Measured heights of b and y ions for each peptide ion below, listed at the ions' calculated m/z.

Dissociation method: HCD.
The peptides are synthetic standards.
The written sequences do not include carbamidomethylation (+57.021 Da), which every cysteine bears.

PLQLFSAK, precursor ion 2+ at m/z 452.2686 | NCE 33
147.113 : 7598 "y1"
211.144 : 4541 "b2"
218.150 : 3779 "y2"
305.182 : 7295 "y3"
339.203 : 6802 "b3"
452.250 : 4998 "y4"
565.334 : 6650 "y5"
693.393 : 9883 "y6"
806.477 : 10000 "y7"

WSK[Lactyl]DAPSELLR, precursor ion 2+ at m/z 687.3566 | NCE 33
175.119 : 1613 "y1"
274.119 : 782 "b2"
288.203 : 613 "y2"
357.711 : 273 "y6(2+)"
393.229 : 65 "y7(2+)"
401.287 : 921 "y3"
474.235 : 331 "b3"
530.330 : 264 "y4"
550.801 : 258 "y9(2+)"
589.262 : 262 "b4"
594.317 : 219 "y10(2+)"
617.362 : 748 "y5"
660.299 : 110 "b5"
714.414 : 10000 "y6"
785.452 : 6860 "y7"
900.479 : 7939 "y8"
1100.595 : 3855 "y9"
1187.627 : 4946 "y10"
1199.594 : 110 "b10"

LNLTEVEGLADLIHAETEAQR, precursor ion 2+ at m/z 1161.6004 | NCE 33
175.119 : 10000 "y1"
228.134 : 8193 "b2"
341.218 : 1941 "b3"
374.215 : 3228 "y3"
442.266 : 2079 "b4"
571.309 : 2563 "b5"
941.444 : 8291 "y8"
1054.528 : 5278 "y9"
1074.545 : 2478 "b20(2+)"
1167.612 : 3965 "y10"
1282.639 : 4570 "y11"
1353.676 : 8398 "y12"
1523.781 : 5283 "y14"
1652.824 : 5073 "y15"
1718.896 : 3828 "b16"
1751.892 : 3816 "y16"

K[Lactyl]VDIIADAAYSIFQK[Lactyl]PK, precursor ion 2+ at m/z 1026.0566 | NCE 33
147.113 : 597 "y1"
244.166 : 1576 "y2"
300.192 : 3118 "b2"
415.219 : 10000 "b3"
444.282 : 2140 "y3"
528.303 : 2302 "b4"
572.340 : 826 "y4"
610.314 : 432 "b11(2+)"
641.387 : 334 "b5"
712.424 : 387 "b6"
719.409 : 2006 "y5"
827.451 : 138 "b7"
832.493 : 641 "y6"
898.488 : 145 "b8"
919.525 : 1594 "y7"
969.525 : 134 "b9"
1082.588 : 1738 "y8"
1153.625 : 1451 "y9"
1224.662 : 1328 "y10"
1339.689 : 1531 "y11"
1410.726 : 3569 "y12"
1523.810 : 1653 "y13"
1636.895 : 207 "y14"
1751.921 : 639 "y15"

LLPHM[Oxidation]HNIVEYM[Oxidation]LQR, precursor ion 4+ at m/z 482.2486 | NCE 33
175.119 : 5659 "y1"
227.175 : 4324 "b2"
303.178 : 4751 "y2"
416.262 : 10000 "y3"
430.216 : 2466 "b7(2+)"
486.758 : 1656 "b8(2+)"
536.292 : 873 "b9(2+)"
563.297 : 1853 "y4"
600.813 : 2590 "b10(2+)"
682.345 : 1016 "b11(2+)"
726.360 : 1252 "y5"
855.403 : 1846 "y6"